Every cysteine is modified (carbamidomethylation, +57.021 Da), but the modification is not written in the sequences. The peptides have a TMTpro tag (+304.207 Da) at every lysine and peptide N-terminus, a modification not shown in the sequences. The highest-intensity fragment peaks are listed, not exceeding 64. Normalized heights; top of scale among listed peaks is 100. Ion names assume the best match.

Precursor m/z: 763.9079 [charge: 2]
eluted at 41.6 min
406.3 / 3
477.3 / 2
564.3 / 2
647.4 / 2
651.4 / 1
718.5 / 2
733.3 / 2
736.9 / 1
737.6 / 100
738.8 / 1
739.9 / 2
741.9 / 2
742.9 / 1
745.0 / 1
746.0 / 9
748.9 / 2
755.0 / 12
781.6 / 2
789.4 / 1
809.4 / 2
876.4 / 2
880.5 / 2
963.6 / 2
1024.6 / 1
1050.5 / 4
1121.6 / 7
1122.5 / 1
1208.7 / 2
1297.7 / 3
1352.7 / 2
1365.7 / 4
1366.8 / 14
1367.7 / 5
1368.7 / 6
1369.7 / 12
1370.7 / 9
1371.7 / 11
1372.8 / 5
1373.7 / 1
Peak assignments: 647.4 [y7]; 963.6 [y11]; 1050.5 [y12 +S]; 1121.6 [y13 +A]; 406.3 [b1 +T]; 880.5 [b7]; 1024.6 [b9 +GS]; 1208.7 [b11 +LA]; 1352.7 [b13 +GS]; 781.6 [a6]; 755.0 [prec-H2O(2+)]; 1122.5 [y13 13C]
Best hit: TASSSAAGSLAGSR, 0.99
Modifications: only the fixed ones
Calculated monoisotopic mass: 1525.8021 Da
Precursor error: -0.6 ppm
Explained intensity: 17%
Bonds covered: 7 of 13
From protein: Uncharacterized protein (KY5_2333c, A0A291Q6J4)
Measured neutral mass: 1525.801 Da
Residues the ladder does not order: S4-A7, G8-S9, L10-A11, G12-S13

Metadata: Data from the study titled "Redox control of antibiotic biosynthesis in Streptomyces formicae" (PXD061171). The sample originates from Streptomyces formicae. Sample conditions: material: whole-cell biomass; medium: SFM agar; time: 5 days growth. Digestion was done with trypsin. Run on Orbitrap Eclipse, fragmented with CID. The fragment scans are low resolution (about ±0.5 m/z).